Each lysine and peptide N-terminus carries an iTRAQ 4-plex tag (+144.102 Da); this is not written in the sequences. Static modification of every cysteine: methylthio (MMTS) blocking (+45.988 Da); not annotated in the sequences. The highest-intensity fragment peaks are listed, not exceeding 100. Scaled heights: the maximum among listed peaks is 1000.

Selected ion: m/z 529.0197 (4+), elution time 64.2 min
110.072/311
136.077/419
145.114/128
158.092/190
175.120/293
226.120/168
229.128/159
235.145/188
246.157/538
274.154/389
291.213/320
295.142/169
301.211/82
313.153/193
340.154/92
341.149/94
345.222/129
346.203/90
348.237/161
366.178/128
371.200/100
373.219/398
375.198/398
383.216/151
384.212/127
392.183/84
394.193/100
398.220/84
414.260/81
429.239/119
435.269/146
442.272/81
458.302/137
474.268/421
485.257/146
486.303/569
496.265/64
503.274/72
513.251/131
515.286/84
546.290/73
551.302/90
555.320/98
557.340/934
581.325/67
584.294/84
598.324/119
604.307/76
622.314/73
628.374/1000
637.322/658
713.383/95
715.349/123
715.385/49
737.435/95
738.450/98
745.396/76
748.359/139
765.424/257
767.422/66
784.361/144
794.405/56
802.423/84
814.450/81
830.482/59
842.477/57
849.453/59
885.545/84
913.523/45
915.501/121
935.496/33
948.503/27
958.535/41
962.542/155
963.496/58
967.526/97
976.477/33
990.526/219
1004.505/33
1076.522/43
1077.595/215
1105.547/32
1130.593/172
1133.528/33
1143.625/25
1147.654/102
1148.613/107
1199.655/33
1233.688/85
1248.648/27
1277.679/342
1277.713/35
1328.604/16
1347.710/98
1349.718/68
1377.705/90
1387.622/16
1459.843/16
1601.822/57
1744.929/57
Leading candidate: EVLAAHPQSAEAQYVEAR [99%]
Modified residues: only the fixed ones | Formula: C89[13C]3H145N26[15N]O30 | Precursor error: -10.6 ppm | Intensity explained: 57% | Source protein: Tetratricopeptide repeat protein (DN052_00070, A0A2W1K3V3) | Position in protein: 47-64 | Organism: Acidithiobacillus ferrooxidans | Measured neutral mass: 2112.050 Da | Residues the ladder does not order: P7-S9, A12-Q13
Annotation: 175.120: y1; 246.157: y2; 375.198: y3; 474.268: y4; 637.322: y5; 274.154: b1; 373.219: b2; 486.303: b3; 557.340: b4; 628.374: b5; 765.424: b6; 383.216: b6++; 1077.595: b9; 1148.613: b10; 1277.679: b11; 158.092: y1-NH3; 229.128: y2-NH3; 748.359: y6-NH3; 1105.547: y10-H2O; 1130.593: b10-H2O; 345.222: a2; 458.302: a3; 737.435: a6; 226.120: int(PQ); 392.183: int(YVE); 110.072: imm. H; 136.077: imm. Y

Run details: Sample: Acidithiobacillus ferrooxidans ATCC 53993. Proteolysis: trypsin. Data acquired on TripleTOF 5600.